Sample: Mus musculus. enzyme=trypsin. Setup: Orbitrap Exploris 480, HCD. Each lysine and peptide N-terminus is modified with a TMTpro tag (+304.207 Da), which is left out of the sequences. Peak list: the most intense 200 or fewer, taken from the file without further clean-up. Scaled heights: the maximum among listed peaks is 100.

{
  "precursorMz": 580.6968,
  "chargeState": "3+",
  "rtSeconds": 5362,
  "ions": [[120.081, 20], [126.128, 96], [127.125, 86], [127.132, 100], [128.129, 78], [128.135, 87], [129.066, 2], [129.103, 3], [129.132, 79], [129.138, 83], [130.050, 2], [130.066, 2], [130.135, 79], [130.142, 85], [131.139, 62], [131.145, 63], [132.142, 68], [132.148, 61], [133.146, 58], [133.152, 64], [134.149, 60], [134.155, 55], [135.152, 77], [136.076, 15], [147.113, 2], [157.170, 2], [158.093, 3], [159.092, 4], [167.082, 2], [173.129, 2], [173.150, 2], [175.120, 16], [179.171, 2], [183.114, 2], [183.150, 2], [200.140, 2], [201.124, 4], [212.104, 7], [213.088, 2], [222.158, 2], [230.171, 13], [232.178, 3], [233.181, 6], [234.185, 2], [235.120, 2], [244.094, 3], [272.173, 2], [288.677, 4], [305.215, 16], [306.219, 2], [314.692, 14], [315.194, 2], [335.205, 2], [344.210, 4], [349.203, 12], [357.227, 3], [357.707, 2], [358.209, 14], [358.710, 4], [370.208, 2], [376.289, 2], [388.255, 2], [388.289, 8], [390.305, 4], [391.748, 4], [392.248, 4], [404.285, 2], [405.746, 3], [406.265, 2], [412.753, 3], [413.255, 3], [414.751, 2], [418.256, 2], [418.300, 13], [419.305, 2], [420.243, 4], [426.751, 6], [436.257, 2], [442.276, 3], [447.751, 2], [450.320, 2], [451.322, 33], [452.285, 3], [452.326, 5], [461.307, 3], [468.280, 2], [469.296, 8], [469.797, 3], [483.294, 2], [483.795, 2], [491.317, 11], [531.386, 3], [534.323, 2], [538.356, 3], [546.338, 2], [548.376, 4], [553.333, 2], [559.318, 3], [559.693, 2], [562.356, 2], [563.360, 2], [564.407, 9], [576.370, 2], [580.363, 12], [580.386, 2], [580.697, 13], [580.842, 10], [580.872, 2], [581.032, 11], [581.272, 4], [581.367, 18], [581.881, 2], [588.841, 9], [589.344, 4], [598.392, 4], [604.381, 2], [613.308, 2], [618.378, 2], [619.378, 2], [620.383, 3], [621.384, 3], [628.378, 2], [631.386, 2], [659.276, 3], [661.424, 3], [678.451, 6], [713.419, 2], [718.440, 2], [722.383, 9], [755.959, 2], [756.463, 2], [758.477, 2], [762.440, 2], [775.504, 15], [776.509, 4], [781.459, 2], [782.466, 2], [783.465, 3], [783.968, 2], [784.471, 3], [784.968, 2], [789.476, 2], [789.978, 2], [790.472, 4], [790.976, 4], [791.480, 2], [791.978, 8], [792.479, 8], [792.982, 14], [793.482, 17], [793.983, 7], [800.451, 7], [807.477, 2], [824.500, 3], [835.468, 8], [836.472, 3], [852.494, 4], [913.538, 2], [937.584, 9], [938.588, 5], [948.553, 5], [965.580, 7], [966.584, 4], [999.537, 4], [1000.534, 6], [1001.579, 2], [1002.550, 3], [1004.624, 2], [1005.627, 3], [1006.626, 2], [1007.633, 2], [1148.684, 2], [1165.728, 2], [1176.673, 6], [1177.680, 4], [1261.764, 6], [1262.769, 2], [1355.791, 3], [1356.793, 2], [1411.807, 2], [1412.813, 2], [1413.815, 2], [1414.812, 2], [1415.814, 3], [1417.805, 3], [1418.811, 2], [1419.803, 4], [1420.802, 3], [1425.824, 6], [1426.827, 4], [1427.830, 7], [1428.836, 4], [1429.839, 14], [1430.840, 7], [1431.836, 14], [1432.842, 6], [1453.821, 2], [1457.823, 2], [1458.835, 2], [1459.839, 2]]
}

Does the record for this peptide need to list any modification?
No, none.

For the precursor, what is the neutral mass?
The m/z less the proton mass (1.00728), all multiplied by 3, is 1739.069 Da.

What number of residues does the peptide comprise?
9 amino acid residues.

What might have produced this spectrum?
1. DRYLIPNIK [0.99]

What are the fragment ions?
* 126.128 = tag reporter
* 127.125 = tag reporter
* 127.132 = tag reporter
* 128.129 = tag reporter
* 128.135 = tag reporter
* 129.132 = tag reporter
* 129.138 = tag reporter
* 130.135 = tag reporter
* 130.142 = tag reporter
* 131.139 = tag reporter
* 131.145 = tag reporter
* 132.142 = tag reporter
* 132.148 = tag reporter
* 133.146 = tag reporter
* 133.152 = tag reporter
* 134.149 = tag reporter
* 134.155 = tag reporter
* 135.152 = tag reporter
* 136.076 = Y immonium
* 288.677 = b2++
* 305.215 = cleaved tag
* 306.219 = cleaved tag isotope
* 370.208 = b3++
* 388.255 = y4++
* 392.248 = a1
* 420.243 = b1
* 426.751 = b4++
* 451.322 = y1
* 452.326 = y1 isotope
* 483.294 = b5++
* 483.795 = b5++ isotope
* 559.318 = b2-NH3
* 564.407 = y2
* 580.697 = precursor+++
* 581.032 = precursor+++ isotope
* 581.367 = precursor+++ 2nd isotope
* 588.841 = b7++
* 589.344 = b7++ isotope
* 661.424 = y3-NH3
* 678.451 = y3
* 722.383 = b3-NH3
* 758.477 = y4-NH3
* 775.504 = y4
* 776.509 = y4 isotope
* 824.500 = a4
* 835.468 = b4-NH3
* 836.472 = b4-NH3 isotope
* 852.494 = b4
* 937.584 = a5
* 938.588 = a5 isotope
* 948.553 = b5-NH3
* 965.580 = b5
* 966.584 = b5 isotope
* 1148.684 = a7
* 1176.673 = b7
* 1177.680 = b7 isotope